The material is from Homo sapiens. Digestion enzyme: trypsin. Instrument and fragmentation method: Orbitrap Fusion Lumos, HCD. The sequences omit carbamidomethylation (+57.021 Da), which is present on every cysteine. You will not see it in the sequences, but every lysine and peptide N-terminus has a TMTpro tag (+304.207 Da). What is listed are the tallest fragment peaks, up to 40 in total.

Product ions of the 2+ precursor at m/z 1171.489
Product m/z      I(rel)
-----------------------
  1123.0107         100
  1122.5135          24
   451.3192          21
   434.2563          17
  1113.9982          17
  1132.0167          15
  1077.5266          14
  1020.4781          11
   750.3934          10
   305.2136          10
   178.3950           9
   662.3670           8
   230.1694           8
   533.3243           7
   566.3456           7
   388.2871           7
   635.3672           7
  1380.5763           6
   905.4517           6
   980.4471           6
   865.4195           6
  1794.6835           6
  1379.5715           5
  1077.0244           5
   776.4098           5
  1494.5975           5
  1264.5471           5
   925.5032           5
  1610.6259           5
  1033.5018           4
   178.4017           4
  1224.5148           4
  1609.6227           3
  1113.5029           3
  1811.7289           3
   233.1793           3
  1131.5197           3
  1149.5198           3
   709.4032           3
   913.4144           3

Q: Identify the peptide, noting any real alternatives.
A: EVENEDEDDDDS[+79.9663]DK
Reliability: confident
Not ruled out: nothing close

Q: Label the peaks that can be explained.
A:
451.3192	y1
434.2563	b1
1020.4781	b6
750.3934	y4-H3PO4
305.2136	whole tag
662.3670	b3
533.3243	b2
566.3456	y2
635.3672	y3-H3PO4
1380.5763	b9+i
905.4517	b5
980.4471	y6-H3PO4
865.4195	y5-H3PO4
1379.5715	b9
776.4098	b4
1494.5975	b10
1264.5471	b8
1610.6259	b11+i
1224.5148	y8-H3PO4
1609.6227	b11
1131.5197	b7-H2O
1149.5198	b7

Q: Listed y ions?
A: y1 and y2.

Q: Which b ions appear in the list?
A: b1, b2, b3, b4, b5, b6, b7, b8, b9, b10 and b11.

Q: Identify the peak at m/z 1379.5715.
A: The peak at m/z 1379.5715 belongs to b9, i.e. the first 9 residues (EVENEDEDD), charge 1+.

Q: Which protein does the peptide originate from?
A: BRCA2 and CDKN1A-interacting protein (BCCIP, Q9P287), residues 31 to 44.